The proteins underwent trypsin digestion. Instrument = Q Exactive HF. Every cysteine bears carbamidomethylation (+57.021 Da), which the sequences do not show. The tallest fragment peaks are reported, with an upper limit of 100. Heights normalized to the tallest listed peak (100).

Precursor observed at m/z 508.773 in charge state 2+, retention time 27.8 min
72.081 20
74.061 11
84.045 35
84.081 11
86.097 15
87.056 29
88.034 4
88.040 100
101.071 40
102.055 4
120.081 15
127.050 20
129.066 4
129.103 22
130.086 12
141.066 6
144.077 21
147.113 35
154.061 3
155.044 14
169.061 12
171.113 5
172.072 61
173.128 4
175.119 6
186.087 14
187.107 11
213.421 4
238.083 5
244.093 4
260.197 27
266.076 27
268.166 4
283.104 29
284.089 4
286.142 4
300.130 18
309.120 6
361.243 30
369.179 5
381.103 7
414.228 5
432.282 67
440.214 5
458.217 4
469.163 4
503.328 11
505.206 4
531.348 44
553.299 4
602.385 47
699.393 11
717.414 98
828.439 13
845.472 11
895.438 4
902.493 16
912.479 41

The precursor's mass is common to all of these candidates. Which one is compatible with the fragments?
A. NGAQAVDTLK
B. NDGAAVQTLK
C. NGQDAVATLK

(C)
In terms of matched b and y ions, the counts are 6 for A, 4 for B and 11 for C.

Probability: 0.99
Assigned peaks: 147.11 (y1 +K); 260.20 (y2 +L); 361.24 (y3 +T); 432.28 (y4 +A); 531.35 (y5 +V); 602.39 (y6 +A); 717.41 (y7 +D); 845.47 (y8 +Q); 902.49 (y9 +G); 172.07 (b2 +NG); 300.13 (b3 +Q); 129.10 (y1-H2O); 130.09 (y1-NH3); 828.44 (y8-NH3); 154.06 (b2-H2O); 155.04 (b2-NH3); 283.10 (b3-NH3); 469.16 (b5-NH3); 87.06 (a1); 144.08 (a2); 171.11 (internal AV); 186.09 (internal GQ); 244.09 (internal QD); 286.14 (internal DAV); 72.08 (imm V); 74.06 (imm T); 84.05 (imm Q-NH3); 84.08 (imm K-NH3); 86.10 (imm L/I); 88.04 (imm D); 101.07 (imm Q)